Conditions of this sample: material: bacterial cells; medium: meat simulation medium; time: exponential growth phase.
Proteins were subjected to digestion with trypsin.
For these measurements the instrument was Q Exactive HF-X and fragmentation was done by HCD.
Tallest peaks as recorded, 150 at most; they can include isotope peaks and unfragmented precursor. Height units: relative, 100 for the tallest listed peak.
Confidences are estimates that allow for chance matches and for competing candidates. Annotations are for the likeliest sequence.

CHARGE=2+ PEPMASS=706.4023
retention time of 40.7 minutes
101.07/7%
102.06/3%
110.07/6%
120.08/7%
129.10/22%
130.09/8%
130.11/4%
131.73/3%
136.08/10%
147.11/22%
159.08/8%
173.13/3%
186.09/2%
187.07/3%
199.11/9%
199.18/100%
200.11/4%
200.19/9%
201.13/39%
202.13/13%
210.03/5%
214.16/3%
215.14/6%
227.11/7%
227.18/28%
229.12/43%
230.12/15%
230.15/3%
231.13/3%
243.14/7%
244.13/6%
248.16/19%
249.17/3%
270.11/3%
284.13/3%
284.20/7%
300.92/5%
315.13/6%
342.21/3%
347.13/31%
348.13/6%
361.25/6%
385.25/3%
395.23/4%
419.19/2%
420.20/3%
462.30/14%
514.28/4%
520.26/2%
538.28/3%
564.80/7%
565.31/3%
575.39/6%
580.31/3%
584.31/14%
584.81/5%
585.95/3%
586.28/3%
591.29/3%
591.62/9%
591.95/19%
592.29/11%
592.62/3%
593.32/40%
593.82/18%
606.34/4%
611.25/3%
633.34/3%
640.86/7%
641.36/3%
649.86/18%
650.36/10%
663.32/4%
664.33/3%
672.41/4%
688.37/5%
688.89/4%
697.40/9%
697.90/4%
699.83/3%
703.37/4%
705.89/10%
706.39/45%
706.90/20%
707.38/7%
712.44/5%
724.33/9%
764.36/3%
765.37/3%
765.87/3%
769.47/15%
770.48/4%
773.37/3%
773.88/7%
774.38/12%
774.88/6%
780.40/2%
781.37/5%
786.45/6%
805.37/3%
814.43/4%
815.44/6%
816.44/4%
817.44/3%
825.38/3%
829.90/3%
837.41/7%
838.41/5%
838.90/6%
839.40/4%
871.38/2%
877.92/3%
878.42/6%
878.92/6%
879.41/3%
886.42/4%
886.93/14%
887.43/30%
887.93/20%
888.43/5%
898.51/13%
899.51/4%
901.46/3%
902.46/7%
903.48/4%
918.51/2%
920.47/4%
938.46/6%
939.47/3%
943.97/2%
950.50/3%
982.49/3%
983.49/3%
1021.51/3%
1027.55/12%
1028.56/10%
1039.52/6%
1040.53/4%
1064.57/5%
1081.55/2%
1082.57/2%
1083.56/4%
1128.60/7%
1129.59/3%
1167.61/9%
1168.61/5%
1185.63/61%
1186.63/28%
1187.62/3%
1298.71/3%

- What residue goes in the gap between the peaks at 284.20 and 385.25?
  The interval measures 101.05 and matches threonine (T), residue mass 101.05.

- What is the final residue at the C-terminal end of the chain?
  K (lysine).

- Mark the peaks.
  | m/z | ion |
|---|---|
| 147.11 | y1 +K |
| 248.16 | y2 +T |
| 361.25 | y3 +L |
| 462.30 | y4 +T |
| 712.44 | y6 +HI |
| 769.47 | y7 +G |
| 898.51 | y8 +E |
| 1027.55 | y9 +E |
| 514.28 | y9 2+ |
| 1128.60 | y10 +T |
| 564.80 | y10 2+ |
| 1185.63 | y11 +G |
| 593.32 | y11 2+ |
| 1298.71 | y12 +I |
| 649.86 | y12 2+ |
| 227.18 | b2 +LI |
| 284.20 | b3 +G |
| 385.25 | b4 +T |
| 837.41 | b8 |
| 950.50 | b9 +I |
| 633.34 | b12 2+ +TLT |
| 129.10 | y1-H2O |
| 130.09 | y1-NH3 |
| 230.15 | y2-H2O |
| 1167.61 | y11-H2O |
| 584.31 | y11-H2O 2+ |
| 640.86 | y12-H2O 2+ |
| 199.18 | a2 |
| 697.40 | precursor-H2O 2+ |
| 159.08 | internal GT |
| 187.07 | internal EG |
| 215.14 | internal IT |
| 102.06 | imm(E) |
| 110.07 | imm(H) |
| 130.11 | y1-H2O isotope |
| 200.19 | a2 isotope |
| 249.17 | y2 isotope |
| 565.31 | y10 2+ isotope |
| 584.81 | y11-H2O 2+ isotope |
| 593.82 | y11 2+ isotope |
| 641.36 | y12-H2O 2+ isotope |
| 650.36 | y12 2+ isotope |
| 697.90 | precursor-H2O 2+ isotope |
| 770.48 | y7 isotope |
| 1028.56 | y9 isotope |
| 1168.61 | y11-H2O isotope |
| 1186.63 | y11 isotope |
| 1187.62 | y11 2nd isotope |

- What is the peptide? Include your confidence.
  LIGTEEGHITLTK [very strong, 99%]

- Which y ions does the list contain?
  y1, y2, y3, y4, y6, y7, y8, y9, y10, y11 and y12.

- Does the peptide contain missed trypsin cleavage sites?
  Zero missed sites.

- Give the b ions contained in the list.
  b2, b3, b4, b8, b9 and b12.

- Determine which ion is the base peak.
  Peak m/z 199.18 -> a2: the first 2 residues (LI), charge 1+, minus CO.